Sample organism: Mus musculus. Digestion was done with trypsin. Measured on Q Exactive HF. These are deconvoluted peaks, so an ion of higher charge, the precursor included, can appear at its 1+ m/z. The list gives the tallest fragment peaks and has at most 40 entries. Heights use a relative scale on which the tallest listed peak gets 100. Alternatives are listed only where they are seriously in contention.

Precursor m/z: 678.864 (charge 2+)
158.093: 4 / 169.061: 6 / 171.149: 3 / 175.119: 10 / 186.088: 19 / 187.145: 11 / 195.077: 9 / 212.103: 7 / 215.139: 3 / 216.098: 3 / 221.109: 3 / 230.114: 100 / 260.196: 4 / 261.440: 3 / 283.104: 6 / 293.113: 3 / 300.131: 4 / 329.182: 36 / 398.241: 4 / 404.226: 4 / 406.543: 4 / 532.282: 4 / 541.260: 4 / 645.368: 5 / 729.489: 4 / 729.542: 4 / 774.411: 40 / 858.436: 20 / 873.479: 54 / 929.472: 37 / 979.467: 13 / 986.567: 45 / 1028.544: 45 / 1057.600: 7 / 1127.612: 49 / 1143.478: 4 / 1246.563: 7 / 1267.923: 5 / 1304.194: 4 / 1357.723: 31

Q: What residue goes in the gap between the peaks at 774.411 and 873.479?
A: Difference 99.068, in line with valine (V) (residue mass 99.068).

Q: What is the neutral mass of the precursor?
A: Subtract 1.00728 from the m/z and multiply the result by 2: 1355.713 Da.

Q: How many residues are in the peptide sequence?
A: A total of 12 residues.

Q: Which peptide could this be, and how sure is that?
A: GQNALVELQTQR
Confidence: firm

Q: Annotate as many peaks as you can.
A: {"a2": 158.093, "b2-NH3": 169.061, "y1": 175.119, "b2": 186.088, "b3-NH3": 283.104, "b3": 300.131, "NALV internal": 398.241, "y3": 404.226, "y4": 532.282, "y5": 645.368, "y6": 774.411, "y7": 873.479, "y8": 986.567, "y9": 1057.600}